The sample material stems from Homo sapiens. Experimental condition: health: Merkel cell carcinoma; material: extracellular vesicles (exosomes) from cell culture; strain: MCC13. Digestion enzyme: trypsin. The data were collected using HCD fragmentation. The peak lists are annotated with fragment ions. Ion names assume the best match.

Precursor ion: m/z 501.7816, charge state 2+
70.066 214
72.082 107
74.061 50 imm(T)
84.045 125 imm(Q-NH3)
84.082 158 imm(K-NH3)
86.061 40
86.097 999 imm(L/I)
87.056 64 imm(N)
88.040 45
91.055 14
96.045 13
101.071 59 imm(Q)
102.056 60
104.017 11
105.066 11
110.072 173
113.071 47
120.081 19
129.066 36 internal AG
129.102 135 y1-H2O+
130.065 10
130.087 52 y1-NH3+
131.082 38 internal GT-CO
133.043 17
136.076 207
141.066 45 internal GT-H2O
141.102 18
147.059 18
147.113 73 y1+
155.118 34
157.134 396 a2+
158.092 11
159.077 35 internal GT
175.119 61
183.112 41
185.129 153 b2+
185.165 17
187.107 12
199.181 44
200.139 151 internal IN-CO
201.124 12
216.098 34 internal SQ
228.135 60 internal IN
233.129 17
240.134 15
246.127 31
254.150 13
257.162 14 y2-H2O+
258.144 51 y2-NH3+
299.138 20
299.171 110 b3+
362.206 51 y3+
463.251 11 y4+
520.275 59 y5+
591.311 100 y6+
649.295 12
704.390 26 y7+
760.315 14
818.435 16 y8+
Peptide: AINIAGTSQK
Chance of being right: 99%
Runners-up: n/a
Modifications: none
Calculated mass: 1001.5506 Da
Matched intensity: 69%
Cleavages seen: 7 of 9
Species: Homo sapiens
Measured neutral mass: 1001.549 Da